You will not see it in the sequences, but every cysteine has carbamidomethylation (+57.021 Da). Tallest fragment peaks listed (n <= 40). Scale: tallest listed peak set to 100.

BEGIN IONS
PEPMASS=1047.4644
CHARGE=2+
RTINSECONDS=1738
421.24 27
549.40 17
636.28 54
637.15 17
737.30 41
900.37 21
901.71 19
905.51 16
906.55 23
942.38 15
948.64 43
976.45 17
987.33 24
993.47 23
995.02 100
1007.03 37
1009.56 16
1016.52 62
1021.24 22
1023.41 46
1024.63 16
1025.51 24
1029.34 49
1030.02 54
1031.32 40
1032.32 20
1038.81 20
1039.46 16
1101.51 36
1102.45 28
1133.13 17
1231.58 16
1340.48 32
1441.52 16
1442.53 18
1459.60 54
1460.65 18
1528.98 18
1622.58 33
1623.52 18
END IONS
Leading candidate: VVSWYDNENSYTSQM(ox)VR [near certain, 99%]
PTMs: oxidation on M15
Formula: C90H132N24O32S
Theoretical neutral mass: 2092.9160 Da
Error: -0.8 ppm
Share of listed intensity explained: 45%
Cleavages seen: 10 of 16
Protein: Glyceraldehyde-3-phosphate dehydrogenase (gap, A0AAC9QQJ1)
Protein positions: 312-328
Order taken from the database: S3-W4, D6-E8, M15-R17
Ion assignments:
421.24: y3
549.40: y4
636.28: y5
637.15: y5 iso1
737.30: y6
900.37: y7
948.64: y15(2+)
976.45: b8-NH3
987.33: y8
993.47: b8
1101.51: y9
1102.45: y9 iso1
1340.48: b11-NH3
1441.52: b12-NH3 or y12-H2O
1442.53: y12-NH3
1459.60: y12
1460.65: y12 iso1
1622.58: y13
1623.52: y13 iso1

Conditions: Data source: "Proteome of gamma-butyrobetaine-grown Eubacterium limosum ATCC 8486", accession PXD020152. Species sampled: Eubacterium limosum. The sample: strain: ATCC 8486; genome: CP019962.1; material: cells; treatment: gamma-butyrobetaine as growth substrate; dose: 50 mM; medium: defined anaerobic low salt medium. Digestion: trypsin. Measurements were performed with Orbitrap Fusion as the instrument. Fragment tolerance: 0.5 m/z.